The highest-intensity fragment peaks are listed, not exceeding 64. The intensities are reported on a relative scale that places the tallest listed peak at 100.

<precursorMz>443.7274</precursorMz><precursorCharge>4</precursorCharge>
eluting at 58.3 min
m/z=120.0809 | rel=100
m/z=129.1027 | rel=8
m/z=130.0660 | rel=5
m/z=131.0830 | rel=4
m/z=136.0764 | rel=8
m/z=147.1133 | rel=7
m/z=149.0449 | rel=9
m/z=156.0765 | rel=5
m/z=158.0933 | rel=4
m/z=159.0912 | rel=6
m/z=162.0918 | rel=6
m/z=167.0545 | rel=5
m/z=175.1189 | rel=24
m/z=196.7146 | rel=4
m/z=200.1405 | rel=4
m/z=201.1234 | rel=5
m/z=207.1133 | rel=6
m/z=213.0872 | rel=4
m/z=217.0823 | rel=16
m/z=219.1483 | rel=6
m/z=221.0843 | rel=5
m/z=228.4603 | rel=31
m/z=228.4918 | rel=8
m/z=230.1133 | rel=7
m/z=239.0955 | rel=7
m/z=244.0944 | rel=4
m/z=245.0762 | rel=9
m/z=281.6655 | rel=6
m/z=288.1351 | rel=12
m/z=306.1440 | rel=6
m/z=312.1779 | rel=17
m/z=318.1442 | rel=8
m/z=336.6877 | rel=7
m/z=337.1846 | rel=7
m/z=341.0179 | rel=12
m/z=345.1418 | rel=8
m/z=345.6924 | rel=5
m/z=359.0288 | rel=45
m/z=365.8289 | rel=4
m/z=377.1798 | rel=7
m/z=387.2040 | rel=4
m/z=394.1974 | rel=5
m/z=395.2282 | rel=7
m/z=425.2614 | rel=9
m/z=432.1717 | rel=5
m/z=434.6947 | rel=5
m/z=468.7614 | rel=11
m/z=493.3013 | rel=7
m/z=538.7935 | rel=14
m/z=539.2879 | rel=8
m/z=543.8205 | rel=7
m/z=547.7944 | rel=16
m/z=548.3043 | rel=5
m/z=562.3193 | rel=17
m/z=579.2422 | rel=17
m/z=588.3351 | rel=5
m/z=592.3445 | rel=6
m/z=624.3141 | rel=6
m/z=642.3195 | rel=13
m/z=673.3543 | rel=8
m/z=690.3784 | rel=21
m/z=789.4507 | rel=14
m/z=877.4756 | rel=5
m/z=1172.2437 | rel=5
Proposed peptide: FSTQDVGTFVQHIHR 99%
PTMs: none
Chemical formula: C79H118N24O23
Error: +0.2 ppm
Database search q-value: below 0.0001
Source protein: Zinc finger protein 518A (ZNF518A, Q6AHZ1)
Protein positions: 214-228
Taxon: Homo sapiens
Measured neutral mass: 1770.880 Da
Stretches of unproven order: F1-D5, G7-T8
Matched peaks: F immonium 120.0809, y1-NH3 158.0933, y1 175.1189, a2 207.1133, int. TQ 230.1133, int. QD 244.0944, y4²⁺ 281.6655, int. GTF-H2O 288.1351, int. GTF 306.1440, y2 312.1779, b3-H2O 318.1442, y5-NH3²⁺ 337.1846, int. TQD 345.1418, y5²⁺ 345.6924, y6²⁺ 395.2282, y3 425.2614, int. STQD 432.1717, y7²⁺ 468.7614, y9-H2O²⁺ 538.7935, y9-NH3²⁺ 539.2879, y9²⁺ 547.7944, y4 562.3193, b5 579.2422, y5-NH3 673.3543, y5 690.3784, y6 789.4507

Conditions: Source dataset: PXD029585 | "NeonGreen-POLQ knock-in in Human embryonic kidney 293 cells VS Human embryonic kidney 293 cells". The sample was sourced from Homo sapiens. Recorded for this sample: strain: HEK-293T; material: nuclear extract; extract: mNeonGreen-Trap immunoprecipitation. Proteolytic enzyme: trypsin. Precursors were fragmented using HCD; instrument: Orbitrap Exploris 480.